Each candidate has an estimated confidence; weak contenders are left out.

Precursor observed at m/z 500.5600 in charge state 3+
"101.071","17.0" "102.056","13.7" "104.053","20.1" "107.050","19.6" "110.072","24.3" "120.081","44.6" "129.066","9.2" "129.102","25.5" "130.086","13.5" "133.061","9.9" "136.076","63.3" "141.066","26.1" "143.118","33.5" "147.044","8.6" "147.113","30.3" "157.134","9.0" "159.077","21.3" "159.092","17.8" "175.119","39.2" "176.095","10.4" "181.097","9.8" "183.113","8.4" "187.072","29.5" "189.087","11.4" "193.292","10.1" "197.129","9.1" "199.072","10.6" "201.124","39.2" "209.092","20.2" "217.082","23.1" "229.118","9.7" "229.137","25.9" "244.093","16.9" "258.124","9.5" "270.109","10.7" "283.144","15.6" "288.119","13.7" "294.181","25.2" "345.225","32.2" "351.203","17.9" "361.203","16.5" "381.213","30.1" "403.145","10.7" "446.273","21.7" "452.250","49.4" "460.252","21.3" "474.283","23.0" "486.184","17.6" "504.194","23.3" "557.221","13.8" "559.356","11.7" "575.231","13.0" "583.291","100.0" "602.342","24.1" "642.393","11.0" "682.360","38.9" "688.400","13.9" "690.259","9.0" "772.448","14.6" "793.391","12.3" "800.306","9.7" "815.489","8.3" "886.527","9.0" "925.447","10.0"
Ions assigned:
y1 147.113
y2 294.181
y3 381.213
y4 452.250
y5 583.291
y6 682.360
y8 925.447
b2 187.072
b3 288.119
b4 403.145
b5 504.194
b6 575.231
b7 690.259
y1-18 129.102
y1-17 130.086
y5-18^2 283.144
y7-17 793.391
b3-18 270.109
b5-18 486.184
b6-18 557.221
b8-18 800.306
a2 159.077
internal DT-28 189.087
internal DT-18 199.072
internal DT 217.082
internal DQ 244.093
imm Q 101.071
imm M 104.053
imm F 120.081
Proposed sequence: ADTDTADQVMASFK [0.99]
Matched intensity: 51%; Measured neutral mass: 1498.658 Da; Order not shown by the fragments: A1-D2

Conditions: The sample analysed here came from Homo sapiens. Sample details: material: saliva; clinical group: healthy; fraction: 4. Fragmentation by HCD.